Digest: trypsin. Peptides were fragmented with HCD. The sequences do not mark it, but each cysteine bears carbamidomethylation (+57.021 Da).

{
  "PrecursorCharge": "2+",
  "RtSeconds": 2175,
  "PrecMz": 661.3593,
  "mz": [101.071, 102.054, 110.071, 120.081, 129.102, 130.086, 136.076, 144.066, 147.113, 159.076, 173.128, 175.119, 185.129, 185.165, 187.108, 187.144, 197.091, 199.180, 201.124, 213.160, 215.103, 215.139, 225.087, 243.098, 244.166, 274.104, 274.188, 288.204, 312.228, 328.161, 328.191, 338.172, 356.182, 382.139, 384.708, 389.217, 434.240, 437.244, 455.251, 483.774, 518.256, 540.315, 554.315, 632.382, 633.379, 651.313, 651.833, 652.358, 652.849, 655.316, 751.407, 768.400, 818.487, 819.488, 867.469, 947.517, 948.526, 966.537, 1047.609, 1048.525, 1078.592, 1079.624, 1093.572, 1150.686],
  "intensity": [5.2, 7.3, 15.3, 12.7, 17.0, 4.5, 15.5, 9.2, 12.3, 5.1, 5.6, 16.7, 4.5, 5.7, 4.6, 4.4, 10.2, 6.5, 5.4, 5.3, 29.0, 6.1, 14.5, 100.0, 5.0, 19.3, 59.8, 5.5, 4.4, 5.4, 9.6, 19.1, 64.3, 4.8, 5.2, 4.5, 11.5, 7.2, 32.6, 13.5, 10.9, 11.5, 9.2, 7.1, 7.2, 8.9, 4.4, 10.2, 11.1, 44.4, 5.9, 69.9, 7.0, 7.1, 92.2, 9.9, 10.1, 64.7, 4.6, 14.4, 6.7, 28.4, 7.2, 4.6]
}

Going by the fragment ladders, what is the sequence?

Neutral precursor mass: 1320.704 Da, from m/z 661.3593 at charge 2+.

y ions read from the C-terminal end; the starting point is water plus a proton (19.018):
y1 175.119: +156.101 = R
y2 274.188: +99.069 = V
y3 389.217: +115.029 = D
y4 518.256: +129.039 = E
y5 655.316: +137.060 = H
y6 768.400: +113.084 = L/I
y7 867.469: +99.069 = V
y8 966.537: +99.068 = V
y9 1079.624: +113.087 = L/I
Intact peptide (MH+) less the final y ion: 242.09 = a gap (could be N + Q, in either order)

b fragments, read from the N-terminus, starting with one proton (1.007):
b2 243.098: +242.091 = a gap (could be N + Q, in either order)
b3 356.182: +113.084 = L/I
b4 455.251: +99.069 = V
b5 554.315: +99.064 = V
b(n) 1048.525: +494.210 = a gap (residues unknown)
The last b ion falls 255.18 short of MH+ minus water, which corresponds to a gap (could be R + V, in either order)

That gives [242.091]LVVLHEDVR; these steps do not settle the rest. L is written for L/I.

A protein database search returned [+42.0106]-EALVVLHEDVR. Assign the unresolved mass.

The gap of 242.091 is [+42.0106]-EA, calculated 242.090.
The whole peptide comes to 1320.704 Da, against 1320.704 measured.

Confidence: 99%
Ions assigned: 102.05: immonium E, 110.07: immonium H, 144.07: a(1), 175.12: y(1), 185.13: int. AL, 185.17: int. LV-CO, 213.16: int. LV, 215.10: a(2), 225.09: b(2)-H2O, 243.10: b(2), 274.19: y(2), 312.23: int. LVV, 328.16: y(5)^2+, 328.19: a(3), 338.17: b(3)-H2O, 356.18: b(3), 382.14: int. HED, 384.71: y(6)^2+, 389.22: y(3), 434.24: y(7)^2+, 437.24: b(4)-H2O, 455.25: b(4), 483.77: y(8)^2+, 518.26: y(4), 540.32: y(9)^2+, 554.32: b(5), 652.36: parent-H2O^2+, 652.85: parent-NH3^2+, 655.32: y(5), 768.40: y(6), 867.47: y(7), 948.53: y(8)-H2O, 966.54: y(8), 1048.53: b(9), 1079.62: y(9)